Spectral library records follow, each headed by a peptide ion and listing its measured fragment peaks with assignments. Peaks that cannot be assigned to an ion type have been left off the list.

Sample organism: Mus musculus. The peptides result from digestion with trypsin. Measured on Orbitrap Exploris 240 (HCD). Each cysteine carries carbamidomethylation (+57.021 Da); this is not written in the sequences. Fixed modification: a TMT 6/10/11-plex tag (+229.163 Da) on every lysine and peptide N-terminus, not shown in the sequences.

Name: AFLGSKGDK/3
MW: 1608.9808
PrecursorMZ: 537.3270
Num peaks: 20
120.079 8 Imm-F
230.167 100 tag ion
273.208 19 a1
301.203 31 b1
376.270 46 y1
420.274 10 a2
448.269 31 b2
491.295 4 y2
496.805 6 y5(2+)
525.314 21 y6(2+)
531.324 5 prec-18(3+)
533.356 7 a3
548.316 22 y3
561.351 19 b3
581.855 19 y7(2+)
617.854 32 b8(2+)
618.370 11 b4
655.388 32 y8(2+)
705.401 6 b5
1049.620 9 y6
Probability: 99%